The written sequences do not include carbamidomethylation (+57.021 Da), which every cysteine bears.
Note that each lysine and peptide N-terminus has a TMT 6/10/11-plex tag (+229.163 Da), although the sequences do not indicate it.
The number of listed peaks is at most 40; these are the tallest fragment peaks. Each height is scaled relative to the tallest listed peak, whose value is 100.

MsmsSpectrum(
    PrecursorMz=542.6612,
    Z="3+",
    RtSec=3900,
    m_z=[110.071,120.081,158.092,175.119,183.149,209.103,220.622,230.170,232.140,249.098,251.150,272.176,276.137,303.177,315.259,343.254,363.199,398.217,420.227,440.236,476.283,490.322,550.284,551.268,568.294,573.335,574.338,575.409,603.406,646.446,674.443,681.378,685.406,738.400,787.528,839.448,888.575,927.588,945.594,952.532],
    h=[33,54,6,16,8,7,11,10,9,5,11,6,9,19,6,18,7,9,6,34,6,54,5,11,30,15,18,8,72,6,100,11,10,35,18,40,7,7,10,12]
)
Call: LFIALTGLQHAGR - 99%
Mods: only the fixed ones
Formula: C72[13C]4H125N20[15N]O18
Theoretical neutral mass: 1624.9616 Da
Error: +0.1 ppm
Share of listed intensity explained: 87%
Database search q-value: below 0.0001
Protein's organism: Mus musculus
Order not shown by the fragments: none
Assignments: 110.071 [Imm-H], 120.081 [Imm-F], 158.092 [y(1)-NH3+], 175.119 [y(1)+], 209.103 [int HA], 220.622 [y(4)++], 230.170 [whole tag], 232.140 [y(2)+], 276.137 [y(5)-NH3++], 303.177 [y(3)+], 315.259 [a(1)+], 343.254 [b(1)+], 420.227 [y(8)++], 440.236 [y(4)+], 490.322 [b(2)+], 551.268 [y(5)-NH3+], 568.294 [y(5)+], 575.409 [a(3)+], 603.406 [b(3)+], 646.446 [a(4)+], 674.443 [b(4)+], 681.378 [y(6)+], 738.400 [y(7)+], 787.528 [b(5)+], 839.448 [y(8)+], 888.575 [b(6)+], 927.588 [b(7)-H2O+], 945.594 [b(7)+], 952.532 [y(9)+]

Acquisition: Species of origin: Mus musculus. Experimental condition: strain: C57BL/6N; sex: male and female mixed in TMT set. For digestion, trypsin was used. Spectra from Orbitrap Exploris 240, fragmentation method HCD.